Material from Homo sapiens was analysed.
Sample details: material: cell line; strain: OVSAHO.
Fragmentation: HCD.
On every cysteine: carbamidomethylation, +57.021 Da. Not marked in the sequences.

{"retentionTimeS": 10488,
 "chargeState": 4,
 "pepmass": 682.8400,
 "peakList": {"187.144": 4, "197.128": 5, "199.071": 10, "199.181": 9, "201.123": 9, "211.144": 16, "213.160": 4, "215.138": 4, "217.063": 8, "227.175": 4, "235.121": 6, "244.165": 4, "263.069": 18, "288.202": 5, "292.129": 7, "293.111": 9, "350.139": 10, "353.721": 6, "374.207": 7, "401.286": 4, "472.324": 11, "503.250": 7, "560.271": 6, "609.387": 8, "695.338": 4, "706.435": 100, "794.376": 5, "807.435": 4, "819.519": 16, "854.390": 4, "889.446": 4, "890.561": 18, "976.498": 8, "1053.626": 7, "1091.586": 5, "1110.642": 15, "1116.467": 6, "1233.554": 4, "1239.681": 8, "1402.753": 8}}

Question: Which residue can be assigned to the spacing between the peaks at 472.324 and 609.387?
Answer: The match is histidine (H): gap 137.063, residue mass 137.059.

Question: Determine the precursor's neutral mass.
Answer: 2727.331 Da. Working: subtract the proton mass 1.00728 from the m/z, then multiply by 4.

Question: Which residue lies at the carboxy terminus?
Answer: Arginine, symbol R.

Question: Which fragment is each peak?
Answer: y2 +LR = 288.202, y3 +I = 401.286, y4 +A = 472.324, y5 +H = 609.387, y6 +P = 706.435, y6++ = 353.721, y7 +L = 819.519, y8 +A = 890.561, y9 +Y = 1053.626, y10 +G = 1110.642, y11 +E = 1239.681, y12 +Y = 1402.753, b2 +M[Oxidation]D = 263.069, b11 = 1116.467, b2-CH4SO = 199.071, internal VP = 197.128, internal IL-CO = 199.181, internal VT = 201.123, internal PI = 211.144, internal IL = 227.175, internal PH = 235.121, internal GYA = 292.129, internal YE = 293.111, internal PIY = 374.207, internal PIYE = 503.250, internal PIYEG = 560.271

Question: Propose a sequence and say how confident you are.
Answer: M[Oxidation]DSGDGVTHTVPIYEGYALPHAILR (almost certain)